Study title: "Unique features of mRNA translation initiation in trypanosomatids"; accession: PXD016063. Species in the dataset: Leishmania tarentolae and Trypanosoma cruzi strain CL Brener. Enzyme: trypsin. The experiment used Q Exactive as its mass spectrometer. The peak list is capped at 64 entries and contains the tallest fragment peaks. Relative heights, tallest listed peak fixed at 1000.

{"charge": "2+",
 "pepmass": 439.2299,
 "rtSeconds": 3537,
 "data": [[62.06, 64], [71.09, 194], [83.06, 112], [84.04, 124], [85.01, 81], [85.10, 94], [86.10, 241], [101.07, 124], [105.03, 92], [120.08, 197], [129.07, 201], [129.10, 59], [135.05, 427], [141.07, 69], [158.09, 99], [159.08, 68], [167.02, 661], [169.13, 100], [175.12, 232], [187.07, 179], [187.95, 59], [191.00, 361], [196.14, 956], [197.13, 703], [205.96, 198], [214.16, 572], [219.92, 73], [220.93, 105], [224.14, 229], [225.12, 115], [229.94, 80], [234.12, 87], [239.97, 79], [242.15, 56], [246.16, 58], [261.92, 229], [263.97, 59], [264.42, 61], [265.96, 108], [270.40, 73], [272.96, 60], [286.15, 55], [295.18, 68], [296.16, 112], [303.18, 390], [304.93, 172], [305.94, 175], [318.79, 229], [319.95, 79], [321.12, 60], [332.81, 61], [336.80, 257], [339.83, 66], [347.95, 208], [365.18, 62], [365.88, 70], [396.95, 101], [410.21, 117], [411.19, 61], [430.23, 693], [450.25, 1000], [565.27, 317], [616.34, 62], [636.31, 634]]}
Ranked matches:
#1 QIADFGAR | very strong, 99%
Modified residues: none; Precursor mass error: -0.1 ppm; Explained intensity: 46%; Bonds covered: 6 of 7; Residues the ladder does not order: Q1-I2
Fragment assignments: 175.12 = y1; 246.16 = y2; 303.18 = y3; 450.25 = y4; 565.27 = y5; 636.31 = y6; 242.15 = b2; 158.09 = y1-NH3; 286.15 = y3-NH3; 224.14 = b2-H2O; 225.12 = b2-NH3; 295.18 = b3-H2O; 296.16 = b3-NH3; 410.21 = b4-H2O; 411.19 = b4-NH3; 101.07 = a1; 214.16 = a2; 430.23 = parent-H2O++; 129.07 = int GA; 159.08 = int AD-CO; 187.07 = int AD; 84.04 = immonium Q-NH3; 86.10 = immonium L/I; 120.08 = immonium F